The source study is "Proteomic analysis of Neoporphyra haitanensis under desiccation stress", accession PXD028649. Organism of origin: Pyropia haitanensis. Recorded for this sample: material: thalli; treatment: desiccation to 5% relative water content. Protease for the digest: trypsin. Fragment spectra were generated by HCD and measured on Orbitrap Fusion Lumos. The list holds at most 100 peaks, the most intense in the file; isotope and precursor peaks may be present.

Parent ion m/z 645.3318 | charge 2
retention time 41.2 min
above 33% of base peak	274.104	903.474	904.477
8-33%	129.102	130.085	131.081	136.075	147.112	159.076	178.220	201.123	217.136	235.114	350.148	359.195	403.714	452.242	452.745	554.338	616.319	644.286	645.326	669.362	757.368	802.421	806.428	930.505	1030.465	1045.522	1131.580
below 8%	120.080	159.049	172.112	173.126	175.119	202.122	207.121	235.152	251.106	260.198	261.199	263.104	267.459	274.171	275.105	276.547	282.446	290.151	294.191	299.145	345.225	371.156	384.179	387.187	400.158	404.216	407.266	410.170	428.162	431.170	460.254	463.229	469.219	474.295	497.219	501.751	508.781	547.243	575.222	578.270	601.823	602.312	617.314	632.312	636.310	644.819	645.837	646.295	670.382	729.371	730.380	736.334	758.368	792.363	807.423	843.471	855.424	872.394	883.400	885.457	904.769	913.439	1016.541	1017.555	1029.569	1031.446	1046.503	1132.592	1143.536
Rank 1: SADLPHDFFLK
Estimated probability: 0.99
Modified residues: none; Molecular formula: C61H88N14O17; Theoretical neutral mass: 1288.6452 Da; Precursor mass error: +3.0 ppm; Backbone bonds with an ion: 10 of 10; Measured neutral mass: 1288.649 Da; Residues the ladder does not order: none
Interpreted peaks: 120.08 (immonium F) | 129.10 (y1-H2O) | 130.09 (y1-NH3) | 131.08 (a2) | 147.11 (y1) | 159.08 (b2) | 260.20 (y2) | 261.20 (y2 isotope) | 263.10 (int DF) | 274.10 (b3) | 275.11 (b3 isotope) | 350.15 (int PHD) | 359.20 (a4) | 387.19 (b4) | 403.71 (y6++) | 404.22 (y6++ isotope) | 407.27 (y3) | 410.17 (int DFF) | 452.24 (y7++) | 452.75 (y7++ isotope) | 463.23 (int DLPH) | 497.22 (int PHDF) | 508.78 (y8++) | 554.34 (y4) | 601.82 (y10++) | 644.29 (int PHDFF) | 669.36 (y5) | 736.33 (b7) | 757.37 (int PHDFFL) | 758.37 (int PHDFFL isotope) | 806.43 (y6) | 883.40 (b8) | 885.46 (y7-H2O) | 903.47 (y7) | 904.48 (y7 isotope) | 1016.54 (y8) | 1030.47 (b9) | 1131.58 (y9) | 1132.59 (y9 isotope) | 1143.54 (b10)